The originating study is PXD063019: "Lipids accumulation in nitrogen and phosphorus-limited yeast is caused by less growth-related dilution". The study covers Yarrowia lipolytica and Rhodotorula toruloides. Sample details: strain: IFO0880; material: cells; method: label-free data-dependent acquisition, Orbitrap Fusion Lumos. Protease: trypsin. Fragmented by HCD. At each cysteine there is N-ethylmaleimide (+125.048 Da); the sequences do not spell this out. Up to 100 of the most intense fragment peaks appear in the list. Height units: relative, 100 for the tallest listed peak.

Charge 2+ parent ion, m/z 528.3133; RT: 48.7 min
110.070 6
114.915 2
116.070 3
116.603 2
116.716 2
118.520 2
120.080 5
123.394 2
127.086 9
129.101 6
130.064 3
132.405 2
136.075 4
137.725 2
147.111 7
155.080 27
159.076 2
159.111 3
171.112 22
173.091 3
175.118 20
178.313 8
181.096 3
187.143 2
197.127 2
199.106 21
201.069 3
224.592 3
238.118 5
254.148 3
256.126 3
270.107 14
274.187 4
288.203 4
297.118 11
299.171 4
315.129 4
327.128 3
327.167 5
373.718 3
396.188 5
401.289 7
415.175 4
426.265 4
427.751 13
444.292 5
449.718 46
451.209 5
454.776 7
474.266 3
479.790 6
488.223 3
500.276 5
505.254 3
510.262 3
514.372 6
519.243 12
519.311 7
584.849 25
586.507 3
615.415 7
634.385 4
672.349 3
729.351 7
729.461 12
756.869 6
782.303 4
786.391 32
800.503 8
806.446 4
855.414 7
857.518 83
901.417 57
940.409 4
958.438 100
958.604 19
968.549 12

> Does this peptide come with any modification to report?
None.

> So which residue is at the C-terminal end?
Residue: arginine (R).

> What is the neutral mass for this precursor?
1054.612 Da, the result of (m/z minus 1.00728) times 2.

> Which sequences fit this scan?
PTGANTLLLR (confidence 99%)

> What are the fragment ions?
857.518 (y8), 171.112 (a2), 199.106 (b2), 175.118 (y1), 729.461 (y6), 800.503 (y7), 519.311 (parent-H2O^2), 615.415 (y5), 401.289 (y3), 514.372 (y4), 479.790 (y9^2), 238.118 (b3-H2O), 327.167 (b4), 299.171 (a4), 288.203 (y2), 256.126 (b3), 181.096 (b2-H2O)

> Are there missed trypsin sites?
Missed cleavages: none.

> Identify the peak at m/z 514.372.
m/z: 514.372 | Ion: y4 | Description: the last 4 residues (LLLR), charge 1+

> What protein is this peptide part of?
60S ribosomal protein l18 (Rt10032_c12g4689, A0A511KJW4, Rhodotorula toruloides), residues 155 to 164; it is shared, with other genes numbering 3.

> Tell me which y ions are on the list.
y1, y2, y3, y4, y5, y6, y7, y8 and y9.